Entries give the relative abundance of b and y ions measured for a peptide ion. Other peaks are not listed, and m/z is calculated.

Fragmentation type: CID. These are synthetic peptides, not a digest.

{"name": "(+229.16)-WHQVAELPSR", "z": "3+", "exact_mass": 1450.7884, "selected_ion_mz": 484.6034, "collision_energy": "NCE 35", "productMz": [175.119, 262.151, 277.158, 341.187, 359.204, 386.222, 390.721, 416.250, 426.240, 450.251, 472.288, 490.761, 518.780, 547.303, 553.308, 601.330, 672.367, 681.367, 771.436, 780.435, 899.495], "abundance": [100, 100, 600, 7998, 2500, 200, 10000, 200, 5298, 800, 1899, 1500, 100, 2000, 3799, 3000, 6499, 600, 2000, 100, 100], "label": ["y1", "y2", "b2++", "b3++", "y3", "y7++", "b4++", "b1", "b5++", "y8++", "y4", "b6++", "y9++", "b7++", "b2", "y5", "y6", "b3", "y7", "b4", "y8"]}

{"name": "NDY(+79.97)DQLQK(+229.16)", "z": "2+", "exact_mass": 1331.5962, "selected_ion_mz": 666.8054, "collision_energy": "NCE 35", "productMz": [230.077, 373.242, 376.276, 430.756, 473.107, 504.334, 552.270, 588.134, 609.784, 617.418, 716.192, 745.477, 829.276, 860.504, 957.335, 1103.534], "abundance": [900, 200, 8799, 100, 1700, 10000, 700, 2200, 800, 9902, 2700, 1500, 4099, 2300, 2800, 800], "label": ["b2", "y4++", "y1", "y5++", "b3", "y2", "y6++", "b4", "y7++", "y3", "b5", "y4", "b6", "y5", "b7", "y6"]}

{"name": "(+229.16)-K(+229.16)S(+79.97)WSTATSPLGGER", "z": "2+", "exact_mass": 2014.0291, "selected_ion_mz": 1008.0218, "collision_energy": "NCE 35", "productMz": [304.162, 358.190, 361.183, 408.714, 418.204, 444.233, 494.757, 531.289, 538.273, 587.428, 628.341, 631.312, 650.839, 694.355, 714.811, 715.373, 742.881, 754.426, 799.423, 816.421, 827.934, 856.445, 887.458, 920.966, 940.506, 988.506, 1027.538, 1075.538, 1128.585, 1199.623, 1261.617, 1300.670, 1387.702, 1428.615, 1484.755, 1597.839, 1654.861, 1711.882, 1840.925], "abundance": [100, 100, 600, 200, 1000, 200, 300, 1700, 900, 7598, 6299, 300, 500, 800, 900, 6201, 1100, 900, 1200, 4299, 2000, 1600, 6099, 3701, 10000, 4800, 800, 3799, 900, 1100, 6802, 700, 600, 1300, 600, 400, 400, 300, 1700], "label": ["y2", "y7++", "y3", "y8++", "y4", "y9++", "y10++", "y5", "y11++", "b1", "y6", "y12++", "b7++", "b8++", "y13++", "y7", "b9++", "b2", "b10++", "y8", "b11++", "b12++", "y9", "b13++", "b3", "y10", "b4", "y11", "b5", "b6", "y12", "b7", "b8", "y13", "b9", "b10", "b11", "b12", "b13"]}

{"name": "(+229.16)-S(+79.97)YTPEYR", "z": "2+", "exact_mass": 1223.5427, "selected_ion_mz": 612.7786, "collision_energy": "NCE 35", "productMz": [338.182, 397.169, 564.278, 661.280, 665.325, 828.389, 887.375], "abundance": [1400, 200, 10000, 100, 100, 300, 900], "label": ["y2", "b1", "y4", "b3", "y5", "y6", "b5"]}

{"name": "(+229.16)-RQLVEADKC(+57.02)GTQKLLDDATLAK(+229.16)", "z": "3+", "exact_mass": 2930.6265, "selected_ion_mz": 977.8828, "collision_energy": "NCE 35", "productMz": [376.276, 386.271, 428.266, 447.313, 463.785, 514.330, 521.298, 560.397, 585.346, 594.855, 627.414, 658.903, 661.445, 665.361, 693.872, 722.932, 726.482, 732.482, 744.396, 773.456, 801.967, 808.425, 847.509, 855.525, 872.472, 881.982, 926.562, 929.014, 946.030, 962.536, 1003.543, 1041.589, 1043.070, 1075.620, 1100.583, 1103.583, 1136.102, 1153.117, 1169.684, 1186.626, 1188.704, 1209.659, 1243.168, 1278.686, 1329.715, 1386.736, 1444.857, 1615.842, 1743.937, 1891.052], "abundance": [200, 200, 100, 300, 200, 100, 1899, 200, 1000, 300, 500, 200, 200, 200, 300, 100, 200, 900, 400, 800, 600, 200, 1500, 800, 400, 500, 400, 7900, 10000, 600, 200, 600, 500, 100, 200, 200, 300, 1200, 3401, 100, 200, 100, 4399, 400, 800, 500, 100, 100, 100, 200], "label": ["y1", "b1", "b5++", "y2", "b6++", "b2", "b7++", "y3", "b8++", "y9++", "b3", "y10++", "y4", "b9++", "b10++", "y11++", "b4", "y5", "b11++", "y12++", "y13++", "b12++", "y6", "b5", "b13++", "y14++", "b6", "b14++", "y15++", "y7", "y16++", "b7", "b16++", "y8", "b17++", "y18++", "b18++", "y19++", "b8", "b19++", "y9", "y20++", "b20++", "b21++", "b9", "b10", "y11", "b12", "b13", "y15"]}

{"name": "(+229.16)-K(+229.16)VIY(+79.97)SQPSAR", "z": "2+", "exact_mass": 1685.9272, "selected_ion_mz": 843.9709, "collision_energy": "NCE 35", "productMz": [246.156, 333.188, 430.241, 444.684, 550.760, 558.299, 565.325, 587.428, 629.354, 645.331, 677.880, 686.497, 721.396, 756.915, 799.581, 888.361, 1001.445, 1042.610, 1100.514, 1129.642, 1257.701, 1354.754, 1441.786, 1512.823], "abundance": [200, 400, 6401, 200, 200, 1700, 300, 9199, 2900, 2100, 400, 4800, 500, 3401, 7100, 2600, 3701, 1600, 10000, 1100, 7100, 500, 500, 2000], "label": ["y2", "y3", "y4", "y7++", "y9++", "y5", "b5++", "b1", "b6++", "y6", "b7++", "b2", "b8++", "b9++", "b3", "y7", "y8", "b4", "y9", "b5", "b6", "b7", "b8", "b9"]}